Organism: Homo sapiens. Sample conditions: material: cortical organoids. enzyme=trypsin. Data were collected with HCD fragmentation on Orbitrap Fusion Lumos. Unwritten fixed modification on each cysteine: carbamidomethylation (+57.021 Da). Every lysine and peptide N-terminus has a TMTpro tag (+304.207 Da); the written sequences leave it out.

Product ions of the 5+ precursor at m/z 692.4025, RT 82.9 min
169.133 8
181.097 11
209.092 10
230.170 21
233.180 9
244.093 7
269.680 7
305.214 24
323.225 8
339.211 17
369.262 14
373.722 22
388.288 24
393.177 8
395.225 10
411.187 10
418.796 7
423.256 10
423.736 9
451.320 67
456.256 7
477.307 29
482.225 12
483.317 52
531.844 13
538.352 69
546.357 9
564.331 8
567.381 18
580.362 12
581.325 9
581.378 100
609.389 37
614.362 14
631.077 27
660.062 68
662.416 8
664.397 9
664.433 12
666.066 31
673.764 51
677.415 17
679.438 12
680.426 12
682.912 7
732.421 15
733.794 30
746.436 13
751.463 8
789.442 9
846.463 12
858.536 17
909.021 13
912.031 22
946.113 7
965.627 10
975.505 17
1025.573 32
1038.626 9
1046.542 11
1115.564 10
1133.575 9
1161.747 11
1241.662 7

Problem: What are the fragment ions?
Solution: {"y1 +K": 451.320, "y2 +S": 538.352, "y2^2+": 269.680, "y3 +A": 609.389, "y4 +A": 680.426, "y5 +A": 751.463, "y9^2+": 581.325, "b1^2+ +K": 369.262, "b2^2+ +V": 418.796, "b3 +E": 965.627, "b3^2+": 483.317, "b4^2+ +P": 531.844, "b5 +V": 1161.747, "b5^2+": 581.378, "b7^2+ +PV": 679.438, "b9^2+ +TK": 946.113, "b9^3+": 631.077, "b10^3+ +Q": 673.764, "y4-H2O": 662.416, "internal PPSE": 411.187, "internal PPSEA": 482.225, "internal PVTKQ": 858.536, "whole tag": 305.214}

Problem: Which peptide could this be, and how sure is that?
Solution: KVEPVPVTKQPT[+79.9663]PPSEAAASK 0.90; alternatively KVEPVPVTKQPTPPS[+79.9663]EAAASK 0.05

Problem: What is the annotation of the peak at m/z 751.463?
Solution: m/z 751.463 is due to y5, that is, the last 5 residues (AAASK), charge 1+.

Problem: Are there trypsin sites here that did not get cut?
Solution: 2 missed, following K1 and K9.

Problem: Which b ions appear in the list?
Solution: b1, b2, b3, b4, b5, b7, b9 and b10.